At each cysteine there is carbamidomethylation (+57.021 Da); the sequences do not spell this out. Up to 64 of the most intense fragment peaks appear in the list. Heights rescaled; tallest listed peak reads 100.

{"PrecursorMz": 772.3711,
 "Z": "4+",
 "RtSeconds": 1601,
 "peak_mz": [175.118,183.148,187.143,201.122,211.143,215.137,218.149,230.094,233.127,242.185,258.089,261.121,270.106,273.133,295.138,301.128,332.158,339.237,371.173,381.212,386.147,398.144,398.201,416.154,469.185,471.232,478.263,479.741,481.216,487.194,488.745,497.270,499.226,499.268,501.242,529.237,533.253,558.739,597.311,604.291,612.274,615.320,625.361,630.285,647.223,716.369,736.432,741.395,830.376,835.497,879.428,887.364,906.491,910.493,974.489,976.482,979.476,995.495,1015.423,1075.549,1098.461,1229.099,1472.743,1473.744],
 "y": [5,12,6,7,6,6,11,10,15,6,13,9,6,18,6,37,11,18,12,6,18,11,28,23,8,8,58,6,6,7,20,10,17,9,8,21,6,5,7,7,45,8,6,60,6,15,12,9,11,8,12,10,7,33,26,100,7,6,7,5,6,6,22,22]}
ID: HYDITPCQTCPLKPGDKVPYTHPYAK - 99%
Modified residues: only the fixed ones
Theoretical neutral mass: 3085.4790 Da
Backbone bonds with an ion: 16 of 25
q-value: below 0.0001
Species: Flavobacterium johnsoniae
Precursor neutral mass: 3085.455 Da
Order taken from the database: H1-Y2, P6-C7, C10-K13, P14-K17, A25-K26
Fragment ions:
183.148 → int. PL-28
187.143 → int. IT-28
201.122 → y2-17
211.143 → int. PL
215.137 → int. IT
218.149 → y2
230.094 → int. PC-28
233.127 → int. PY-28
242.185 → int. LK
258.089 → int. PC
261.121 → int. PY
270.106 → int. PGD
273.133 → a2
301.128 → b2
332.158 → int. PYA
339.237 → int. PLK
371.173 → int. CPL
381.212 → y3
386.147 → int. PCQ
398.144 → b3-18
398.201 → int. KPGD
416.154 → b3
478.263 → y4
479.741 → y8-18^2
487.194 → int. TPCQ
488.745 → y8^2
497.270 → int. PGDKV
499.226 → int. PYTH
499.268 → int. CPLK
501.242 → a4
529.237 → b4
558.739 → b9^2
612.274 → b5-18
615.320 → y5
630.285 → b5
647.223 → int. PCQTC
716.369 → y6
879.428 → y7
887.364 → b7
976.482 → y8
1015.423 → b8
1075.549 → y9
1098.461 → b9-18
1229.099 → y21^2
1472.743 → y13
1473.744 → y13+i

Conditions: The sample comes from Flavobacterium johnsoniae UW101. Experimental condition: strain: UW101; material: soluble fraction; extract: SDS-PAGE gel bands, trypsin digest. The sample was digested using trypsin. Tandem mass spectra were obtained on Orbitrap Fusion Lumos.